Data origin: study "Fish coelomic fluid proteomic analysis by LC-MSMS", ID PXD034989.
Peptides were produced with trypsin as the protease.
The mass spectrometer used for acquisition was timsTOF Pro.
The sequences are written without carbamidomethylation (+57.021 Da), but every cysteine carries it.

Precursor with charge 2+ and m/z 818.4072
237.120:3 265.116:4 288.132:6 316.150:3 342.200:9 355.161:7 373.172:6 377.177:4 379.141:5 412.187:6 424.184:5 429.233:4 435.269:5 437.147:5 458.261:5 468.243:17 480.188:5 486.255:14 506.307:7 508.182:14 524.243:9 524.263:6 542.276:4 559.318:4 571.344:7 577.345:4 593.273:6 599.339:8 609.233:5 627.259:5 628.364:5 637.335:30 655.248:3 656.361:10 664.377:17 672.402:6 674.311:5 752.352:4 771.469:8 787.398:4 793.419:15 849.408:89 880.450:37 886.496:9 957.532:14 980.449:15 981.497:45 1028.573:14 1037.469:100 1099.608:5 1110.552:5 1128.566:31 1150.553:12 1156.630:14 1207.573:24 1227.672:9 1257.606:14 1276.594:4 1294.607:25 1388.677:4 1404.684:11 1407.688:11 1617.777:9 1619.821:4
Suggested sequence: DILSGIGMPDIFSDR
Est. probability: 0.99
Lower-ranked matches: none
PTMs: none; Elemental formula: C71H114N18O24S; Error: +1.5 ppm; Share of listed intensity explained: 51%; Cleavages seen: 11 of 14; Neutral mass: 1634.800 Da; Stretches of unproven order: D1-I2, S13-R15
Annotation:
237.120 3 ?
265.116 4 ?
288.132 6 ?
316.150 3 ?
342.200 9 b(3)
355.161 7 ?
373.172 6 ?
377.177 4 y(3)
379.141 5 ?
412.187 6 ?
424.184 5 ?
429.233 4 b(4)
435.269 5 ?
437.147 5 ?
458.261 5 a(5)
468.243 17 b(5)-H2O
480.188 5 ?
486.255 14 b(5)
506.307 7 ?
508.182 14 ?
524.243 9 y(4)
524.263 6 ?
542.276 4 ?
559.318 4 ?
571.344 7 a(6)
577.345 4 ?
593.273 6 ?
599.339 8 b(6)
609.233 5 ?
627.259 5 ?
628.364 5 a(7)
637.335 30 y(5)
655.248 3 ?
656.361 10 b(7)
664.377 17 ?
672.402 6 ?
674.311 5 ?
752.352 4 y(6)
771.469 8 ?
787.398 4 b(8)
793.419 15 ?
849.408 89 y(7)
880.450 37 ?
886.496 9 ?
957.532 14 ?
980.449 15 y(8)
981.497 45 ?
1028.573 14 ?
1037.469 100 y(9)
1099.608 5 ?
1110.552 5 ?
1128.566 31 ?
1150.553 12 y(10)
1156.630 14 ?
1207.573 24 y(11)
1227.672 9 ?
1257.606 14 ?
1276.594 4 y(12)-H2O
1294.607 25 y(12)
1388.677 4 ?
1404.684 11 ?
1407.688 11 y(13)
1617.777 9 ?
1619.821 4 ?
Apparently also in the isolation window: ACFEFTSESAAFIR (2+), giving b(3) 379.14, y(3) 435.27, y(4) 506.31, b(4) 508.18, y(5) 577.35, b(5) 655.25, y(6) 664.38, y(7) 793.42, y(8) 880.45, y(9) 981.50, y(10) 1128.57, y(11) 1257.61, y(12) 1404.68